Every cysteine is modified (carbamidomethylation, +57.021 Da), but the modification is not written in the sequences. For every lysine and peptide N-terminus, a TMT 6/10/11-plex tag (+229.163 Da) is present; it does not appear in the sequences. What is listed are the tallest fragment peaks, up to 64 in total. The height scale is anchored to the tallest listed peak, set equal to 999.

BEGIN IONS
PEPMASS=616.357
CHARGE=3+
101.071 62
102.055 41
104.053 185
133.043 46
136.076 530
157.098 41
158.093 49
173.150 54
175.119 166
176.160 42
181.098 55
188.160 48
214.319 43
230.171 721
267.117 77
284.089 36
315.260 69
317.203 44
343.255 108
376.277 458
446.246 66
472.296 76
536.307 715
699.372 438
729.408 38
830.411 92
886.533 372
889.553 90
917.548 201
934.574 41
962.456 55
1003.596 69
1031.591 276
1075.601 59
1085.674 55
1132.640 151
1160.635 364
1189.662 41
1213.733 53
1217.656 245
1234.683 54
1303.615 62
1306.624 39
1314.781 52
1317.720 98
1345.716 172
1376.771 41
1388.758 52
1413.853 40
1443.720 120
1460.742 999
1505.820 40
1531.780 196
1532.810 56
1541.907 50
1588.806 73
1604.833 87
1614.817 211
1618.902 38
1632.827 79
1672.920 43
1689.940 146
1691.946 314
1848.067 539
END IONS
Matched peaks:
230.17: intact tag
104.05: immonium M
175.12: y1
343.26: b1
472.30: b2
315.26: a1
101.07: immonium Q
1085.67: b5
1213.73: b6
1314.78: b7
1541.91: b9
158.09: y1-NH3
102.06: immonium E
1413.85: b8
ID: LEQQKQTVQMR
Confidence: strong
Mods: only the fixed ones
Theoretical neutral mass: 1846.0500 Da
Matched intensity: 17%
Bond coverage: 8 of 10
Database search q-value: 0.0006
Protein match: Hepatocyte growth factor-regulated tyrosine kinase substrate (HGS, O14964)
Residues: 547-557
Protein's organism: Homo sapiens
Observed mass: 1846.049 Da

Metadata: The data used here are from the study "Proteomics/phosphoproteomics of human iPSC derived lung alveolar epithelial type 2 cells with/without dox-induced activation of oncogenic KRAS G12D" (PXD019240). Sample species: Homo sapiens. The sample: strain: iPSC line with NKX2-1 GFP and SFTPC tdTomato reporters; material: iPSC-derived alveolar epithelial type 2 cells; genotype: doxycycline-inducible KRAS G12D in AAVS1; extract: whole proteome; tmt mix: doxycycline vs vehicle. The enzyme used for digestion was trypsin. The peptides were measured on Q Exactive HF-X. Fragments with a clear isotope pattern were recalculated as singly charged ions.